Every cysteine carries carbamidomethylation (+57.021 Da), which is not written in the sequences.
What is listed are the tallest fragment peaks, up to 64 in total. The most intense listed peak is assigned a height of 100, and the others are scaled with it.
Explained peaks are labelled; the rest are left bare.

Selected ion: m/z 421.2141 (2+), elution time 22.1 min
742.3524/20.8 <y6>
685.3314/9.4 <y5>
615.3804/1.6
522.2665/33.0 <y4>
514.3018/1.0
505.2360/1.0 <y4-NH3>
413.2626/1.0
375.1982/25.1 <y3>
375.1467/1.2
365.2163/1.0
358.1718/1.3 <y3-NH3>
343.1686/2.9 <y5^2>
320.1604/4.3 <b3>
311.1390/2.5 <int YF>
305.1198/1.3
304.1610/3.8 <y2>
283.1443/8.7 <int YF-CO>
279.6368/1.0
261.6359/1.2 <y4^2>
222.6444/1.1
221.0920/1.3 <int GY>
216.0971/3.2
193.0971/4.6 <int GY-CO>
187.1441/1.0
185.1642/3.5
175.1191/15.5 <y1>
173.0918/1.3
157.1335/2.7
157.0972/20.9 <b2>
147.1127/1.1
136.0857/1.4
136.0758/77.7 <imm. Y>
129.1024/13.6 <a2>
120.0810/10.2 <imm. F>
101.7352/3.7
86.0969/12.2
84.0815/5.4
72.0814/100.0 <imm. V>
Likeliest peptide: VGYFAER [0.99]
Bond coverage: 6 of 6 | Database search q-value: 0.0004 | Protein: Annexin (PSYICH_LOCUS8750, A0A9P0GAD9) | Protein positions: 254-260 | Organism: Psylliodes chrysocephalus

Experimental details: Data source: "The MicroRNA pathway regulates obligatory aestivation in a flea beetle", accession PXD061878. The biological source of the sample is Psylliodes chrysocephalus. Sample conditions: material: whole body, adult females (pool of 4). Peptides were generated by digestion with trypsin. Fragment spectra were generated by HCD and measured on Q Exactive.